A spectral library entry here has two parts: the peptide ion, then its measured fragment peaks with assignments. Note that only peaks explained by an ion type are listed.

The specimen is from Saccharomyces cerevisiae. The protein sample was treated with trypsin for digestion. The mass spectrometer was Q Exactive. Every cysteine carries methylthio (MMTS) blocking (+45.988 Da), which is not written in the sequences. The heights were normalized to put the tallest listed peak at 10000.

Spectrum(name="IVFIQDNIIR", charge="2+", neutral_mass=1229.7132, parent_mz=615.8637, mz=np.array([86.10, 87.06, 101.07, 112.09, 120.08, 175.12, 185.16, 213.16, 219.15, 233.16, 247.14, 261.16, 288.20, 360.23, 515.33, 630.35, 740.40, 741.39, 758.41, 871.50, 1018.56]), rel=np.array([10000, 216, 734, 188, 5625, 1791, 5898, 4121, 353, 2145, 604, 859, 641, 1145, 2109, 2029, 211, 747, 5557, 3376, 7812]), annotation=["L/I immonium", "N immonium", "Q immonium", "R-NH3 immonium", "F immonium", "y1", "a2", "b2", "int VF-CO", "int FI-CO", "int VF", "int FI", "y2", "b3", "y4", "y5", "y6-H2O", "y6-NH3", "y6", "y7", "y8"])
Assignment confidence: almost certain

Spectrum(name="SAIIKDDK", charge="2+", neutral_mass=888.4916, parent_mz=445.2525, mz=np.array([86.10, 130.09, 131.08, 147.11, 159.08, 244.13, 262.14, 272.16, 366.22, 377.16, 470.29, 487.25, 505.26, 618.34, 731.43]), rel=np.array([10000, 2038, 4162, 3133, 2304, 631, 3625, 2173, 1361, 2176, 814, 744, 2531, 3986, 1364]), annotation=["L/I immonium", "y1-NH3", "a2", "y1", "b2", "y2-H2O", "y2", "b3", "y6^2+", "y3", "int IIKD", "y4-H2O", "y4", "y5", "y6"])
Assignment confidence: almost certain

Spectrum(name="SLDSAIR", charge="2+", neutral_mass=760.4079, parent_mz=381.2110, mz=np.array([60.04, 86.10, 173.13, 175.12, 183.11, 201.12, 229.12, 271.18, 274.10, 288.20, 359.24, 446.27, 543.29, 561.30]), rel=np.array([1865, 10000, 9155, 1636, 1353, 2140, 269, 407, 283, 318, 498, 2301, 473, 4626]), annotation=["a1", "L/I immonium", "a2", "y1", "b2-H2O", "b2", "int LD", "y2-NH3", "int DSA", "y2", "y3", "y4", "y5-H2O", "y5"])
Assignment confidence: almost certain

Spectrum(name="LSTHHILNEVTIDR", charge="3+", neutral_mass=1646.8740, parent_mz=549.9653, mz=np.array([173.13, 175.12, 201.12, 403.23, 504.28, 576.29, 603.34, 689.37, 846.42, 959.51]), rel=np.array([3877, 10000, 1328, 1205, 9652, 4065, 3404, 3020, 5330, 2326]), annotation=["a2", "y1", "b2", "y3", "y4", "b5", "y5", "b6", "y7", "y8"])
Assignment confidence: almost certain

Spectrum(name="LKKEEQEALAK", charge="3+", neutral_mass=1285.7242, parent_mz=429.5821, mz=np.array([102.05, 129.10, 130.09, 147.11, 200.14, 218.15, 331.23, 402.27, 478.75, 523.28, 531.31, 578.81, 587.32, 917.45, 956.49]), rel=np.array([905, 10000, 2576, 3684, 458, 1621, 460, 1013, 443, 694, 701, 497, 865, 547, 622]), annotation=["E immonium", "y1-H2O", "y1-NH3", "y1", "y2-H2O", "y2", "y3", "y4", "b8^2+", "y9^2+", "y5", "y10-NH3^2+", "y10^2+", "y8", "b8"])
Assignment confidence: almost certain